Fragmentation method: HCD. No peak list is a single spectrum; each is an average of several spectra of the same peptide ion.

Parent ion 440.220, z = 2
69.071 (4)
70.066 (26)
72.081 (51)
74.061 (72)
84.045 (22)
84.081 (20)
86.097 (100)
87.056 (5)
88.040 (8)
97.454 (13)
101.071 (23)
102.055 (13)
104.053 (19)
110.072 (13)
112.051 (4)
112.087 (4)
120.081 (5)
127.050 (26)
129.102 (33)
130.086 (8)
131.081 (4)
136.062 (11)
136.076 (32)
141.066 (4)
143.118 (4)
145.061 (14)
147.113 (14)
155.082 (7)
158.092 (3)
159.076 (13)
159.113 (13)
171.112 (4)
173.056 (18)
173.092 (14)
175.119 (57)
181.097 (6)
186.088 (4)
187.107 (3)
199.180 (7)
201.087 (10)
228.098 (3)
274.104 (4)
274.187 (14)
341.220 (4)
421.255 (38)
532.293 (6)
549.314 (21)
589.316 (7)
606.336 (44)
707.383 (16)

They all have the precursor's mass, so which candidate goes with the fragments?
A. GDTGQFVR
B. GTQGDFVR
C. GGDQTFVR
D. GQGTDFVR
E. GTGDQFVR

Best fit: A

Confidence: 99%
Peak identities:
74.061,imm(T)
175.119,y1
72.081,imm(V)
606.336,y5
421.255,y3
101.071,imm(Q)
84.045,imm(Q-NH3)
549.314,y4
173.056,b2
707.383,y6
145.061,a2
274.187,y2
88.040,imm(D)
532.293,y4-NH3
120.081,imm(F)
274.104,b3
112.087,imm(R-NH3)
158.092,y1-NH3